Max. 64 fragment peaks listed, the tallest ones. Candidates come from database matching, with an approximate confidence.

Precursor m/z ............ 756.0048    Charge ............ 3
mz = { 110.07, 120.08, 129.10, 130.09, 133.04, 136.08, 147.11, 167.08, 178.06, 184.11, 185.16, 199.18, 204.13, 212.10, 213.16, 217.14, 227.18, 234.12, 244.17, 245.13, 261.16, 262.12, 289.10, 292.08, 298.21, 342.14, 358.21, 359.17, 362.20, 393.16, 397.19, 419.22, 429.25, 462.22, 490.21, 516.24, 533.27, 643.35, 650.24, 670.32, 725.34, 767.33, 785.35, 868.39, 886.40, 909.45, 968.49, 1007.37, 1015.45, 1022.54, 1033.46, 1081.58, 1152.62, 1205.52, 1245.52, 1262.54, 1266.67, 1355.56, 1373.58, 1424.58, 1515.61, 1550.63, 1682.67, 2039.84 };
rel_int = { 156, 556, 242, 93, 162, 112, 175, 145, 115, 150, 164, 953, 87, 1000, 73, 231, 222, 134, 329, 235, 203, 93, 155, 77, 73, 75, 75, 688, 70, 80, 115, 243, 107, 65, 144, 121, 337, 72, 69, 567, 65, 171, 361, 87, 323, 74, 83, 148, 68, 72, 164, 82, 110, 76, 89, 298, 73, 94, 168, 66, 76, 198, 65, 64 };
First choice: IIPDFMC[Carbamidomethyl]QGGDFTNHNGTGGK
P(correct): 90%
Backbone bonds with an ion: 8 of 20; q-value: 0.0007
Peak assignments:
immonium H: 110.07
immonium F: 120.08
y1-H2O: 129.10
y1-NH3: 130.09
immonium C(cam): 133.04
y1: 147.11
a2: 199.18
y2: 204.13
b2: 227.18
y3: 261.16
y4: 362.20
y5: 419.22
y6-NH3: 516.24
y6: 533.27
y7: 670.32
y9-NH3: 868.39
y10-NH3: 1015.45
y19: 2039.84

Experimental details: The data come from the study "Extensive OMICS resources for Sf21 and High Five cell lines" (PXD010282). Species in the dataset: Spodoptera frugiperda and Trichoplusia ni. The sample: strain: Sf21; material: cells; extract: tryptic peptides, high pH reversed-phase prefractionated; method: MaxQuant Andromeda peak list, HCD FTMS. Proteins were digested with trypsin. Fragment peaks have been charge-reduced to 1+ wherever their charge could be determined.